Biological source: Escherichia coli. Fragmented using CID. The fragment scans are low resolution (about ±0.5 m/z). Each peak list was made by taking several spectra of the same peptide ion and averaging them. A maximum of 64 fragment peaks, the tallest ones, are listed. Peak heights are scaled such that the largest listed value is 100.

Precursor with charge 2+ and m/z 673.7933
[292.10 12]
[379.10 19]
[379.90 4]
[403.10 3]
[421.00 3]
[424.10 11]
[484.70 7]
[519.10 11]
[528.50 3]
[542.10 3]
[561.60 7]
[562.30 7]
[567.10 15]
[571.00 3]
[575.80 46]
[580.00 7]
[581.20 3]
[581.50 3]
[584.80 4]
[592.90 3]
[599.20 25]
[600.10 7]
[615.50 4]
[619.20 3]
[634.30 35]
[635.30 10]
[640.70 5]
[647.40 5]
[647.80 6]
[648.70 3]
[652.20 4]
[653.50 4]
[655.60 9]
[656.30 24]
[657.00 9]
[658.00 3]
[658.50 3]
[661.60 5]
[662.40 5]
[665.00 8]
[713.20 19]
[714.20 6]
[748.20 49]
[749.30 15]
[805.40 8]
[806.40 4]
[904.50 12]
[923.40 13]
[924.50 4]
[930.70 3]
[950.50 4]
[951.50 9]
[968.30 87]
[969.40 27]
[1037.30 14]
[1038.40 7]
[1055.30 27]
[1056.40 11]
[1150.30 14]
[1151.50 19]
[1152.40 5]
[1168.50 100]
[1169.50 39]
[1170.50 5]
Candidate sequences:
- HGDNPLNGYSIC[Carbamidomethyl] (prob. 99%)
Molecular formula: C56H83N17O20S
Calculated monoisotopic mass: 1345.5721 Da
Backbone bonds with an ion: 7 of 11
Species: Escherichia coli
Order taken from the database: H1-N4, P5-L6
Fragment assignments:
[292.10 12] = y2
[379.10 19] = y3
[379.90 4] = ?
[403.10 3] = ?
[421.00 3] = ?
[424.10 11] = b4
[484.70 7] = ?
[519.10 11] = ?
[528.50 3] = ?
[542.10 3] = y4
[561.60 7] = ?
[562.30 7] = ?
[567.10 15] = ?
[571.00 3] = ?
[575.80 46] = ?
[580.00 7] = ?
[581.20 3] = ?
[581.50 3] = ?
[584.80 4] = ?
[592.90 3] = ?
[599.20 25] = y5
[600.10 7] = y5 isotope
[615.50 4] = ?
[619.20 3] = ?
[634.30 35] = b6
[635.30 10] = b6 isotope
[640.70 5] = ?
[647.40 5] = ?
[647.80 6] = ?
[648.70 3] = ?
[652.20 4] = ?
[653.50 4] = ?
[655.60 9] = ?
[656.30 24] = ?
[657.00 9] = ?
[658.00 3] = ?
[658.50 3] = ?
[661.60 5] = ?
[662.40 5] = ?
[665.00 8] = p-H2O 2+
[713.20 19] = y6
[714.20 6] = y6 isotope
[748.20 49] = b7
[749.30 15] = b7 isotope
[805.40 8] = b8
[806.40 4] = b8 isotope
[904.50 12] = ?
[923.40 13] = y8
[924.50 4] = y8 isotope
[930.70 3] = ?
[950.50 4] = b9-H2O
[951.50 9] = ?
[968.30 87] = b9
[969.40 27] = b9 isotope
[1037.30 14] = y9 or b10-H2O
[1038.40 7] = ?
[1055.30 27] = b10
[1056.40 11] = b10 isotope
[1150.30 14] = ?
[1151.50 19] = b11-NH3
[1152.40 5] = ?
[1168.50 100] = b11
[1169.50 39] = b11 isotope
[1170.50 5] = ?